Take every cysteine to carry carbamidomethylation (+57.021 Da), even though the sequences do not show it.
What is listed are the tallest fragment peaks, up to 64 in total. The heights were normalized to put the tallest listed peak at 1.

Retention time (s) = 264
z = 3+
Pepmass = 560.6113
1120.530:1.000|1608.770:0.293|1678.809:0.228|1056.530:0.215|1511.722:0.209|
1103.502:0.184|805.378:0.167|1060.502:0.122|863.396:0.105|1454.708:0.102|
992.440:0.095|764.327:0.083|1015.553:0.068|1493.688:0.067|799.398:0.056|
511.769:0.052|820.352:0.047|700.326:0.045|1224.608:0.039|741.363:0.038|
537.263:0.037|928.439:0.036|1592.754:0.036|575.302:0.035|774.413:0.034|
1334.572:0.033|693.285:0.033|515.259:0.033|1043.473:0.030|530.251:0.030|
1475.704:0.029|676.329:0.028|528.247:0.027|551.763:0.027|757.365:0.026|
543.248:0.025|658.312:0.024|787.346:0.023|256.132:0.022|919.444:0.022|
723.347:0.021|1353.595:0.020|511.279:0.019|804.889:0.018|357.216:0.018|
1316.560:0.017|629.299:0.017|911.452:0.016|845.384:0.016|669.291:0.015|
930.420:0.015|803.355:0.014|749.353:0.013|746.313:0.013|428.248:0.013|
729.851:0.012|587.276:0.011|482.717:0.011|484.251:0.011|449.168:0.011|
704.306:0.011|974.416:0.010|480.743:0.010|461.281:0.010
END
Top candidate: APGTEGQQHQANGEKK - fairly high, 90%
Formula: C68H110N24O26
Share of listed intensity explained: 18%
Backbone bonds with an ion: 5 of 15
Taxon: Mus musculus
Residues the ladder does not order: T4-E5, G6-H9, Q10-K16
Identified fragments:
mz,ion
774.413,y7+
804.889,y15++
1224.608,y11+
1454.708,y13+
1493.688,y14-H2O+
1511.722,y14+
1608.770,y15+

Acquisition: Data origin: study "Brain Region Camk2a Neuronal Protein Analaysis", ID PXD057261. The biological source of the sample is Mus musculus. Digestion: trypsin. These spectra were measured on timsTOF Pro.